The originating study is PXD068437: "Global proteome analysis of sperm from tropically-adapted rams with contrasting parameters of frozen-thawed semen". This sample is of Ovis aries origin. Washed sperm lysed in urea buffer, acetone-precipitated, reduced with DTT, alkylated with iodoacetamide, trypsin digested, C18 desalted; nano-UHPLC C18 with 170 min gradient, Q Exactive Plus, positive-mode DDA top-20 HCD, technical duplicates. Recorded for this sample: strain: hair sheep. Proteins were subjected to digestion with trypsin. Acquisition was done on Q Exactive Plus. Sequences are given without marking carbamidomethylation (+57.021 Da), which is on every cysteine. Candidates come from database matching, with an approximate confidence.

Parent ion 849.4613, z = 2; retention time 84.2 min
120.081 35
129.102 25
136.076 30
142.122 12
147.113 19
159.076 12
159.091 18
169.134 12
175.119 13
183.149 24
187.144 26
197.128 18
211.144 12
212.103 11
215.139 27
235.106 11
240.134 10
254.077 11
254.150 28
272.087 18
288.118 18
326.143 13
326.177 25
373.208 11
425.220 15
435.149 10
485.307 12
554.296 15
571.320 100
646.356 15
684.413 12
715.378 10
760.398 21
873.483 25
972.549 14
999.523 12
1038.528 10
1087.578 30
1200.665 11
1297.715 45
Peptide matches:
- ITGEPLDVLNWEAIK [secure, 99%]
Chemical formula: C78H124N18O24 | Monoisotopic mass: 1696.9036 Da | Precursor mass error: +2.6 ppm | Explained intensity: 43% | Backbone bonds with an ion: 9 of 14 | Protein: Long-chain-fatty-acid--CoA ligase ACSBG2 (JEQ12_016426, A0A836A8E4) | Protein positions: 521-535 | Order taken from the database: I1-T2, G3-E4, W11-I14
Peak identities:
| m/z | ion |
|---|---|
| 129.102 | y1-H2O |
| 147.113 | y1 |
| 159.091 | imm. W |
| 187.144 | a2 |
| 197.128 | b2-H2O |
| 215.139 | b2 |
| 254.150 | b3-H2O |
| 288.118 | internal-TGE |
| 646.356 | y5 |
| 760.398 | y6 |
| 873.483 | y7 |
| 972.549 | y8 |
| 1087.578 | y9 |
| 1200.665 | y10 |
| 1297.715 | y11 |